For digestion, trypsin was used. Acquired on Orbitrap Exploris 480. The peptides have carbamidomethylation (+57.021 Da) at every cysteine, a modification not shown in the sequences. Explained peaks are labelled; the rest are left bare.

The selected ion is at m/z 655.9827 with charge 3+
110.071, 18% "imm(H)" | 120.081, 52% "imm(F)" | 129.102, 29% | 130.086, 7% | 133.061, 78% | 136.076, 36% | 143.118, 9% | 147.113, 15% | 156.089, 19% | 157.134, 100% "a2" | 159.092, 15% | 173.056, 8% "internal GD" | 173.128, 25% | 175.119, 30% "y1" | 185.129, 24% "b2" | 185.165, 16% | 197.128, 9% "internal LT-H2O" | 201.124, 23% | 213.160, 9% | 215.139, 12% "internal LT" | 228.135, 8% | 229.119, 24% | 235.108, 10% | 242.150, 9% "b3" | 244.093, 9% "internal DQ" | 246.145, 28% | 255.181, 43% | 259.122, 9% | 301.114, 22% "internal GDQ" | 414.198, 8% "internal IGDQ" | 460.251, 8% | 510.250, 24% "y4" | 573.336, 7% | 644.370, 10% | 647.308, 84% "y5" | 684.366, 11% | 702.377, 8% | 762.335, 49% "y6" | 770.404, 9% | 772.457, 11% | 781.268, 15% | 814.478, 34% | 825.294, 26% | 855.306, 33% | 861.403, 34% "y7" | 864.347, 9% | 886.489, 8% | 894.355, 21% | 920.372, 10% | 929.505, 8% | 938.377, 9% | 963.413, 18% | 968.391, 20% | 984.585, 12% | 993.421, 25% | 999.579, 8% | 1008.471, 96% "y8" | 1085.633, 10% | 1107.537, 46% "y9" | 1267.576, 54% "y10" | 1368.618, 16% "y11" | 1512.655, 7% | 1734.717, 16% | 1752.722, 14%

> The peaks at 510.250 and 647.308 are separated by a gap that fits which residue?
The match is histidine (H): gap 137.058, residue mass 137.059.

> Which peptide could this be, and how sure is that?
AIGDQLTCVFVDHGFMR (prob. 99%)
Probably mixed in: VKDEVAQLTGIGLENIIR (3+, m/z 656.71): 644.370: y5, 770.404: b7, 814.478: y7, 984.585: y9, 1085.633: y10